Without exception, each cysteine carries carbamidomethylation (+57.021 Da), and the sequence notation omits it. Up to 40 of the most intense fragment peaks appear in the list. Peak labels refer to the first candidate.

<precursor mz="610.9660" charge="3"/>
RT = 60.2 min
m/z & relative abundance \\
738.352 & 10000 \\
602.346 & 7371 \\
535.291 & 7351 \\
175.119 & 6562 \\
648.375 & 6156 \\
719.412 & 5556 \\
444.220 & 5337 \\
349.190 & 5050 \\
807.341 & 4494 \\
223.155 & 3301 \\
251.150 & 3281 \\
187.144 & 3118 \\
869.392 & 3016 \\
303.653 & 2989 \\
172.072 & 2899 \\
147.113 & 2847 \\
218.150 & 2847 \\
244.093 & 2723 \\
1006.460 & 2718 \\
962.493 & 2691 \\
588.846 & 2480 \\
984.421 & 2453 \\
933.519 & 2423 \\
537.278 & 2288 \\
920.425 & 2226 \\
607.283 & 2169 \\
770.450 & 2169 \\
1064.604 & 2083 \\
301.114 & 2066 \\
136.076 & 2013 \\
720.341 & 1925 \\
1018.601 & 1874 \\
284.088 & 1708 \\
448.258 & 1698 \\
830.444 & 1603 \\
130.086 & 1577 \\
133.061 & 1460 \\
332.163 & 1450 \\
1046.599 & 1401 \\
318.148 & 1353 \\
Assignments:
mz,ion
147.113,y1 +K
218.150,y2 +A
349.190,y3 +M
448.258,y4 +V
535.291,y5 +S
648.375,y6 +I
719.412,y7 +A
962.493,y9 +DQ
251.150,b2 +HI
537.278,b5 +GTQ
738.352,b8 +SGG
869.392,b9 +M
984.421,b10 +D
130.086,y1-NH3
332.163,y3-NH3
830.444,y8-NH3
607.283,b6-NH3
303.653,b6-H2O++
720.341,b8-H2O
223.155,a2
244.093,internal DQ
318.148,internal SVM
Suggested sequence: HIGTQSGGMDQAISVMAK, probability 99%
PTMs: none; Calculated mass: 1829.8764 Da; Precursor mass error: -0.1 ppm; From protein: Galactokinase (KK1_025565, A0A151SCX3); Species: Cajanus cajan; Precursor neutral mass: 1829.876 Da; Order not fixed by the main ion series: H1-I2, G3-Q5, S6-G8

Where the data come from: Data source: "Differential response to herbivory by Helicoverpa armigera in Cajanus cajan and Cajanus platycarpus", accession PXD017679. The sample derives from Cajanus cajan. Proteins were digested with trypsin. Data were collected on Q Exactive HF.